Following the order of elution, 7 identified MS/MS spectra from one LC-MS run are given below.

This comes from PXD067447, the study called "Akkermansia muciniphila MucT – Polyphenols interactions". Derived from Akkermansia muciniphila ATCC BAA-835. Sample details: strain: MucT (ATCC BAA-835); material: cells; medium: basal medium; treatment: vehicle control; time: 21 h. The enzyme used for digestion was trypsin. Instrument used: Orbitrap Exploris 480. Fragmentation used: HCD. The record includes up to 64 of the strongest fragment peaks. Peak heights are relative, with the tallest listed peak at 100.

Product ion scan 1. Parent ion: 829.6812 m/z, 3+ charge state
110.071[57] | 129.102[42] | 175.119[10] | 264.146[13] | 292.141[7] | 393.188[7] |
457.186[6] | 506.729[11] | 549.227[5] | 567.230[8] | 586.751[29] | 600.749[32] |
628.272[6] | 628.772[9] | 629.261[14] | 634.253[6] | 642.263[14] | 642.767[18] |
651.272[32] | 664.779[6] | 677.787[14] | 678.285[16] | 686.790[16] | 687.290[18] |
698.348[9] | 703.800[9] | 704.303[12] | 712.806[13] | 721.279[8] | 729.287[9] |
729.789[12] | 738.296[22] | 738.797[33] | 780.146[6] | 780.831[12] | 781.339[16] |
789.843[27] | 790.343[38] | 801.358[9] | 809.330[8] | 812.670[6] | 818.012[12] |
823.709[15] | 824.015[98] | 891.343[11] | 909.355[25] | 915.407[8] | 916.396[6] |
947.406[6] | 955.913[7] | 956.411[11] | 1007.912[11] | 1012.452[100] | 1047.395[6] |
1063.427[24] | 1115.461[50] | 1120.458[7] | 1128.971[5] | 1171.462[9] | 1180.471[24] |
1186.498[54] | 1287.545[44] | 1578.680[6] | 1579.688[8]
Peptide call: KCQNCGSSTPGHTACPNCGTYTTR 0.99
Identified fragments:
imm H 110.07
y_1 175.12
int. PGH 292.14
int. TPGH 393.19
b_4-NH3 457.19
y_9++ 506.73
y_10-H2O++ 549.23
int. PGHTAC 567.23
b_12++ 600.75
b_13-H2O++ 642.26
b_13-H2O++ iso1 642.77
b_13++ 651.27
b_14-H2O++ 677.79
b_14-H2O++ iso1 678.29
b_14++ 686.79
b_14++ iso1 687.29
y_6 698.35
y_13-H2O++ 703.80
y_13-H2O++ iso1 704.30
y_13++ 712.81
b_7 721.28
b_15-H2O++ 729.29
b_15-H2O++ iso1 729.79
b_15++ 738.30
b_15++ iso1 738.80
y_15-H2O++ 780.83
y_15-H2O++ iso1 781.34
y_15++ 789.84
y_15++ iso1 790.34
y_7 801.36
b_9-H2O 891.34
b_9 909.36
y_8 915.41
y_19++ 955.91
y_19++ iso1 956.41
y_9 1012.45
b_21-NH3++ 1047.40
b_11 1063.43
y_10 1115.46
y_23-NH3++ 1171.46
y_11 1186.50
y_12 1287.55
y_15 1578.68
y_15 iso1 1579.69

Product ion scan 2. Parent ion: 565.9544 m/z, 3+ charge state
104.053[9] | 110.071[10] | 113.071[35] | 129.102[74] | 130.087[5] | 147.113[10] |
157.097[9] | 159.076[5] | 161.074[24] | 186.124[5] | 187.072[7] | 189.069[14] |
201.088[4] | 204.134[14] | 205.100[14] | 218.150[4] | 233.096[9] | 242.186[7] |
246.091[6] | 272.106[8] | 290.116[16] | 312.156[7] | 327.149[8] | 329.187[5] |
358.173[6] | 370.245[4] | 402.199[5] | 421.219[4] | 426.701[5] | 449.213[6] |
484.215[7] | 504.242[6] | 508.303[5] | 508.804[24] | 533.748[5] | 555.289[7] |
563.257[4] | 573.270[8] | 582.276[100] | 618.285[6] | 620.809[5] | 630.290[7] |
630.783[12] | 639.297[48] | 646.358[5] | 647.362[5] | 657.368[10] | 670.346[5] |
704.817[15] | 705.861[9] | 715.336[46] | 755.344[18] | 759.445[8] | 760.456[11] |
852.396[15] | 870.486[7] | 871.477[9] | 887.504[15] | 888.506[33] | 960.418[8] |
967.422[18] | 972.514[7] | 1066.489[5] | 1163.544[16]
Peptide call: GEVAVMHSDIPQKER 0.90
Identified fragments:
imm M 104.05
imm H 110.07
a_2 159.08
b_2 187.07
y_5++ 329.19
y_9++ 555.29
y_10++ 620.81
y_5 657.37
y_11++ 670.35
y_12++ 705.86
y_8 972.51
Looks chimeric with: GMTMNPVDHPNGGGEGK, charge 3, m/z 566.58; its peaks: y_1 147.11, b_2 189.07, y_2 204.13, b_3 290.12, y_6 504.24, y_7 618.29, y_8 715.34, y_9 852.40, y_10 967.42, y_11 1066.49, y_12 1163.54

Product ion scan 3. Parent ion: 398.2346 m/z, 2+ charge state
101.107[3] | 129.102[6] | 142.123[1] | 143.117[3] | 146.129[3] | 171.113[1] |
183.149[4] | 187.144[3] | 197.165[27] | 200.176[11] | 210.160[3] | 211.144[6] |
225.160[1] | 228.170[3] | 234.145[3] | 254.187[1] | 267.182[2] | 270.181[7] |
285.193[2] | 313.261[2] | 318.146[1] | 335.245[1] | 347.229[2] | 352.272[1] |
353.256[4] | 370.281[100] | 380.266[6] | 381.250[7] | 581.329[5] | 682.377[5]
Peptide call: LTSFISK 0.90
Identified fragments:
imm K 101.11
y_1-H2O 129.10
a_2 187.14
y_2 234.15
y_3 347.23
y_5 581.33
y_6 682.38

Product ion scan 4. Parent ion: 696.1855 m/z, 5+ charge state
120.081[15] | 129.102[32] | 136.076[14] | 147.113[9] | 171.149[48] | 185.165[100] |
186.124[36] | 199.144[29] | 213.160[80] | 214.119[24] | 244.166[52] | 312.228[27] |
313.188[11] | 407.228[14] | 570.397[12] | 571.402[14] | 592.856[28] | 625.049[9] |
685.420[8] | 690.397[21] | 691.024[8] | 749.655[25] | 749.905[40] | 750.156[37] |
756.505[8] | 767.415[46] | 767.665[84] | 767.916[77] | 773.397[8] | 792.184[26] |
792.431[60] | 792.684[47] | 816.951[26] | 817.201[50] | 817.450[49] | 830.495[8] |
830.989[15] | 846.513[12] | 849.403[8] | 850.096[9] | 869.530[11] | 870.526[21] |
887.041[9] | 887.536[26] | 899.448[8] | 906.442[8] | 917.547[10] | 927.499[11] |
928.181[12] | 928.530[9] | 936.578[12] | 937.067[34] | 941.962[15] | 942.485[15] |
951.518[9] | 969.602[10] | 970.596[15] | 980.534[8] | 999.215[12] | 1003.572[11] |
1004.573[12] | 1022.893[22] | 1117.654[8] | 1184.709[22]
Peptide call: LVVVAGSAGNGKEERPTPMVDGKPGLAGGIVIYPK 0.90
Identified fragments:
y_1-H2O 129.10
imm Y 136.08
y_1 147.11
a_2 185.17
b_2 213.16
y_2 244.17
b_3 312.23
y_3 407.23
y_12++ 592.86
y_14++ 685.42
y_8 846.51
y_9 917.55
y_27+++ 927.50
y_12 1184.71

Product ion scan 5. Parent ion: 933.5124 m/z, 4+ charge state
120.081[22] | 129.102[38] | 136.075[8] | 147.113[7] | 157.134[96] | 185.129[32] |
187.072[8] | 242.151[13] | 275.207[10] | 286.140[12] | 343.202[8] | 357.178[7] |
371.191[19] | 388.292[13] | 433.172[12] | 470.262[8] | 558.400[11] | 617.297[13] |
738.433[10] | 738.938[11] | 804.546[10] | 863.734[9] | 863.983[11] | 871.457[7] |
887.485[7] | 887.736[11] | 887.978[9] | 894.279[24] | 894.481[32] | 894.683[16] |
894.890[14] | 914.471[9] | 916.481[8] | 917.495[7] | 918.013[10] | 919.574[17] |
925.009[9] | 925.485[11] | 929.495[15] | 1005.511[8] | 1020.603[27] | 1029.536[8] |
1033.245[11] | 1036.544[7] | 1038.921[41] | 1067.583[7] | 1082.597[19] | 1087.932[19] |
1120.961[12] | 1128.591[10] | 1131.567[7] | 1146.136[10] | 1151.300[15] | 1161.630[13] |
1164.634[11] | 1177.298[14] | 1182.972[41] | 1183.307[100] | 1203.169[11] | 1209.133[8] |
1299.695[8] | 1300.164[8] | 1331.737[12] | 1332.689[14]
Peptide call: AIGEVM(ox)PNLKGSLNGASFRVPTPTGSLTDFVAVLKK 0.99
Identified fragments:
imm F 120.08
y_1-H2O 129.10
y_1 147.11
a_2 157.13
b_2 185.13
int. GE 187.07
b_3 242.15
y_2 275.21
int. GEV 286.14
int. TPTG 357.18
b_4 371.19
y_3 388.29
b_5 470.26
y_5 558.40
b_6 617.30
y_14++ 738.43
y_14++ iso1 738.94
y_7 804.55
y_34++++ 887.49
y_34++++ iso1 887.74
y_8 919.57
y_9 1020.60
b_20++ 1029.54
y_30+++ 1038.92
y_31+++ 1087.93
y_32+++ 1120.96
b_22++ 1128.59
y_22++ 1146.14
y_34+++ 1182.97
y_34+++ iso1 1183.31
y_23++ 1203.17
y_26++ 1331.74

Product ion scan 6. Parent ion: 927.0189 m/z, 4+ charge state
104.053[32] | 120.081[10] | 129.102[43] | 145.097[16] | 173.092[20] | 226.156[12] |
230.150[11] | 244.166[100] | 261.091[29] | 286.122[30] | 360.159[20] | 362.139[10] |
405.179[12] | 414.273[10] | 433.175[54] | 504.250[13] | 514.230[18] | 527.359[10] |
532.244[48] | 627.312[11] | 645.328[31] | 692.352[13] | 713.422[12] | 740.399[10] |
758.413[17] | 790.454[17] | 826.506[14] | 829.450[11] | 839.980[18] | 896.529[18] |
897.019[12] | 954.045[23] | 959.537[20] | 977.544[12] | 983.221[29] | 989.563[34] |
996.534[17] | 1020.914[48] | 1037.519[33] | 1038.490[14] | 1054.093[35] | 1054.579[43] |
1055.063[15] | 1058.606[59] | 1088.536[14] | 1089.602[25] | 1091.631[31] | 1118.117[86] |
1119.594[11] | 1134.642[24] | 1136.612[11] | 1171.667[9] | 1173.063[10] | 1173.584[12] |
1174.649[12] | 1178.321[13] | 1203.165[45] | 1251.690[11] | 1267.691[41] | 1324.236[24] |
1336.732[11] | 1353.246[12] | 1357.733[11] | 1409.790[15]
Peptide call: ATMEVILATKIEGLGAEADLVTVKAGYGRNYLIPK 0.99
Identified fragments:
imm M 104.05
y_1-H2O 129.10
a_2 145.10
b_2 173.09
y_2-H2O 226.16
int. TK 230.15
y_2 244.17
int. ME 261.09
b_3-H2O 286.12
int. MEV 360.16
int. TME 362.14
a_4 405.18
int. LATK 414.27
b_4 433.18
a_5 504.25
b_5-H2O 514.23
b_5 532.24
b_6-H2O 627.31
b_6 645.33
b_7-H2O 740.40
b_7 758.41
y_14++ 790.45
b_8 829.45
y_15++ 839.98
y_16++ 896.53
y_17++ 954.05
y_27+++ 959.54
y_28+++ 983.22
y_18++ 989.56
y_29+++ 1020.91
y_19++ 1054.09
b_21-H2O++ 1054.58
b_21-NH3++ 1055.06
y_20++ 1089.60
y_31+++ 1091.63
y_21++ 1118.12
y_32+++ 1134.64
b_11 1171.67
y_22++ 1174.65
y_33+++ 1178.32
y_23++ 1203.17
y_11 1251.69
y_24++ 1267.69
y_25++ 1324.24
b_13 1357.73

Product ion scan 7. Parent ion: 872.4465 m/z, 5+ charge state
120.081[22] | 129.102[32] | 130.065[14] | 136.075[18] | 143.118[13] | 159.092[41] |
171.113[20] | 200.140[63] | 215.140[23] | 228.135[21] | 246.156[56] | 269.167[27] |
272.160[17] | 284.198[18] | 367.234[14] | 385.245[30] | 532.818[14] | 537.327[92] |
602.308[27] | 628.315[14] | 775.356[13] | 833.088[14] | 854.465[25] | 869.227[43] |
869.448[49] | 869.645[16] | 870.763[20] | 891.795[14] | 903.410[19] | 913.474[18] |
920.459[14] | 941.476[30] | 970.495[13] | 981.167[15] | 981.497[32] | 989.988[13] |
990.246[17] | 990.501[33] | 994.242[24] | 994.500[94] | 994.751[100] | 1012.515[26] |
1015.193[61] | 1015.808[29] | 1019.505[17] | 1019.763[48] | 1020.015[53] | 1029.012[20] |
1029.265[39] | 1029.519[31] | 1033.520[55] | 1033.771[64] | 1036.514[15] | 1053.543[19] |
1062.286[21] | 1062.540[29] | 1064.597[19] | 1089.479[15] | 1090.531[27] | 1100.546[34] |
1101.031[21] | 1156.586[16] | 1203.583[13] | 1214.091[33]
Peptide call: LGITPQEHVNNITGQFLALWDRLGISNDGWASTTDPRHK 0.90
Identified fragments:
imm F 120.08
y_1-H2O 129.10
a_2 143.12
imm W 159.09
b_2 171.11
y_4++ 269.17
int. GIT 272.16
b_3 284.20
b_4-H2O 367.23
b_4 385.25
y_4 537.33
b_11++ 602.31
y_11++ 628.32
y_8 941.48
y_26+++ 981.17
y_26+++ iso1 981.50
y_9-H2O 994.50
y_9 1012.52